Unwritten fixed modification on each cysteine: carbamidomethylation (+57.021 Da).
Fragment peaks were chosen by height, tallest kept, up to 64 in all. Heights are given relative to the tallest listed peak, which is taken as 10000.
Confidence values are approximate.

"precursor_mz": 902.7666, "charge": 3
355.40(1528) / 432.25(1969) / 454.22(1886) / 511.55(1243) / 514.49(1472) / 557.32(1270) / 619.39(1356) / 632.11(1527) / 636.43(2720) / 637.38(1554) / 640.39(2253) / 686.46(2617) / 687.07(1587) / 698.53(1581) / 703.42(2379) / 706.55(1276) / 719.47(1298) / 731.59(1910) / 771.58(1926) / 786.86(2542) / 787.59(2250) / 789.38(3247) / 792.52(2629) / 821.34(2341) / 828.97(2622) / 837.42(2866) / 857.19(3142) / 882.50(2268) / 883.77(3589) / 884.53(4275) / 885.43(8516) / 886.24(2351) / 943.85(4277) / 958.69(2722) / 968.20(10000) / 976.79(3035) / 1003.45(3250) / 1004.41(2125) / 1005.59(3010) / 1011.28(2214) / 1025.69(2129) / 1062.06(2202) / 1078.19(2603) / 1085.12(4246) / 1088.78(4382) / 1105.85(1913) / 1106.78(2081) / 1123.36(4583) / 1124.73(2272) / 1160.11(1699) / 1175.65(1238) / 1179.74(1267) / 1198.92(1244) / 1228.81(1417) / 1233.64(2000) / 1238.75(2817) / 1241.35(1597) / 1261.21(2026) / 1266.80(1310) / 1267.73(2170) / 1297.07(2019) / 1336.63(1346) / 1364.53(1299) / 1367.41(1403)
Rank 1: ATSEYETVLETGEYQVNGVNLFSR (prob. 90%)
Modifications: none | Elemental formula: C118H180N30O43 | Calculated mass: 2705.2821 Da | Share of listed intensity explained: 16% | Bond coverage: 8 of 23 | Protein: Uncharacterized protein (NWMN_1374, A0A0H3KCT4) | Residues: 149-172 | Neutral mass: 2705.278 Da | Order taken from the database: A1-T2, S3-Y5, E6-L9, T11-Y14, V16-V19, N20-S23
Peak labels:
1123.36: b10
857.19: y15 2+
1005.59: y9
636.43: y5
792.52: y7 or y14 2+
1078.19: y19 2+
787.59: b14 2+
1267.73: y22 2+
619.39: y5-NH3
1266.80: b23 2+

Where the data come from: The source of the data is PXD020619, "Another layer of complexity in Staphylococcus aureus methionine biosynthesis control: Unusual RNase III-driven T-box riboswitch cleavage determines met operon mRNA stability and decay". Biological source: Staphylococcus aureus subsp. aureus str. Newman. The sample: strain: Newman; material: cells; medium: chemically defined medium without methionine; treatment: methionine addition after methionine deprivation; dose: 10 mM methionine. Protease: trypsin. Fragments were measured at unit resolution, so match them within 0.5 m/z.